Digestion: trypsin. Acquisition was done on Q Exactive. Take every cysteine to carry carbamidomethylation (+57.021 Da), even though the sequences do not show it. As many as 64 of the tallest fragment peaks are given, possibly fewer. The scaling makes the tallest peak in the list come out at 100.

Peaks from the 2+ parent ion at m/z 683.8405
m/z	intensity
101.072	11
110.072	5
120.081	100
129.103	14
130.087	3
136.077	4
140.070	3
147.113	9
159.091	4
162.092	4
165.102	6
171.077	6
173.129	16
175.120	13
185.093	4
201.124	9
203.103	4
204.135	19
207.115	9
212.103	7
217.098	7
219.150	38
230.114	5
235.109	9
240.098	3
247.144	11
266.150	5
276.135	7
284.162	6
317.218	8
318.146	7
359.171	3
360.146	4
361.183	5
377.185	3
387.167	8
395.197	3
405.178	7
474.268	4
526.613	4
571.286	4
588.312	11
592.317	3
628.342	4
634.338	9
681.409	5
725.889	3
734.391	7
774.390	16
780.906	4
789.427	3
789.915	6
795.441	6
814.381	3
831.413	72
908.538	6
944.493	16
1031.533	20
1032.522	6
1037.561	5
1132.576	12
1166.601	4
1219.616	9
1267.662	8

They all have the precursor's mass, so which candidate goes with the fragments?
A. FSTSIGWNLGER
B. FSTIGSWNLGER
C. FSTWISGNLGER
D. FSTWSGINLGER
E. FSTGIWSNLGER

A
Matched b and y ions: 11 for A, 9 for B, 8 for C, 8 for D and 8 for E.

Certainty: almost certain
Peak annotations: 120.081 = Imm-F, 159.091 = Imm-W, 173.129 = internal-SI-28, 175.120 = y1, 201.124 = internal-SI, 207.115 = a2, 217.098 = b2-18, 235.109 = b2, 318.146 = b3-18, 361.183 = y3, 405.178 = b4-18, 474.268 = y4, 571.286 = y5-17, 588.312 = y5, 774.390 = y6, 814.381 = y7-17, 831.413 = y7, 944.493 = y8, 1031.533 = y9, 1132.576 = y10, 1219.616 = y11